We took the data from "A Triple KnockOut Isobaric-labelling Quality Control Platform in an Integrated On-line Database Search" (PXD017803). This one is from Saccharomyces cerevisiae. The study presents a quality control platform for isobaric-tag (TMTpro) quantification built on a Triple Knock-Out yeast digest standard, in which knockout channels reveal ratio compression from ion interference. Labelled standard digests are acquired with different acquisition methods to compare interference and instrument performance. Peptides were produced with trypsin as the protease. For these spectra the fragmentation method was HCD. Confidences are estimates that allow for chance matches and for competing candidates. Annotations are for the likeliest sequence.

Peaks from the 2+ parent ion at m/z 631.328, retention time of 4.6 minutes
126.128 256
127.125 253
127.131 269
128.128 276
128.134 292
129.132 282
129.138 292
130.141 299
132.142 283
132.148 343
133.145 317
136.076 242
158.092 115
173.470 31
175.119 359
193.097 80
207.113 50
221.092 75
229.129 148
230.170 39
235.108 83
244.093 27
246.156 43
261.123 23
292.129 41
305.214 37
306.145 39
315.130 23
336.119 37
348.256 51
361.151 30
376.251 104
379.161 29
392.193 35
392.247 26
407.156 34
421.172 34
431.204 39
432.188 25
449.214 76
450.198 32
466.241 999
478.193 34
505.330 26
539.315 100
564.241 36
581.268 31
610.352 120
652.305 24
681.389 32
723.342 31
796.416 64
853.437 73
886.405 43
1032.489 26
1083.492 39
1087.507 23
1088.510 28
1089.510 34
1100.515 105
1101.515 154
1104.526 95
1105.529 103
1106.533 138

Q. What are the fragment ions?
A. y1 = 175.119 | y2 = 246.156 | y4 = 466.241 | y5 = 581.268 | y6 = 652.305 | y7 = 723.342 | y8 = 886.405 | b1 = 376.251 | b2 = 539.315 | b3 = 610.352 | b4 = 681.389 | b5 = 796.416 | b6 = 853.437 | y1-NH3 = 158.092 | y2-NH3 = 229.129 | y3-NH3 = 392.193 | y4-NH3 = 449.214 | y5-NH3 = 564.241 | a1 = 348.256 | internal ADG = 244.093 | internal GYA = 292.129 | internal YAA = 306.145 | internal AADG = 315.130 | internal DGY = 336.119 | internal ADGY = 407.156 | internal YAAD = 421.172 | imm(Y) = 136.076 | cleaved tag = 305.214

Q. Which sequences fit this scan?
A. [iTRAQ8plex]-AYAADGYAR
Match probability: 0.99
Close rivals: -

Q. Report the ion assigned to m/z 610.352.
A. The ion b3 accounts for m/z 610.352: the first 3 residues (AYA), charge 1+.